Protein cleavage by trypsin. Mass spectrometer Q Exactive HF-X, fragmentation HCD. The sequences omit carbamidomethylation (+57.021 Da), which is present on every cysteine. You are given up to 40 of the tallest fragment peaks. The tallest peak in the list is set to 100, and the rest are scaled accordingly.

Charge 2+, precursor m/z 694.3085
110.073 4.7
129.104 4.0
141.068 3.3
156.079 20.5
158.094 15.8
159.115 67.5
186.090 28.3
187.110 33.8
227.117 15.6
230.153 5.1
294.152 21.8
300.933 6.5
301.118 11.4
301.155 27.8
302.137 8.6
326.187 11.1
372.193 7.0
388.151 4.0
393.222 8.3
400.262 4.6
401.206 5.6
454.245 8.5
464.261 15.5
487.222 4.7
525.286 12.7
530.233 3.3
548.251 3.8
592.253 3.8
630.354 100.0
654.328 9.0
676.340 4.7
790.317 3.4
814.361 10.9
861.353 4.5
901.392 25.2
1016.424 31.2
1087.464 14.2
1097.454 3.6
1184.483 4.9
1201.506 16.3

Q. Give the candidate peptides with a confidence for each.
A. SVNADSCEAQVAH - confident

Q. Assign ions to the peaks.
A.
mz,ion
110.07,H immonium
156.08,y1
158.09,internal NA-28
159.12,a2
186.09,internal NA
187.11,b2
227.12,y2
301.12,internal NAD
301.16,b3
326.19,y3
372.19,b4
388.15,internal NADS
454.25,y4
487.22,b5
525.29,y5
592.25,y11-18^2+
654.33,y6
814.36,y7
901.39,y8
1016.42,y9
1087.46,y10
1184.48,y11-17
1201.51,y11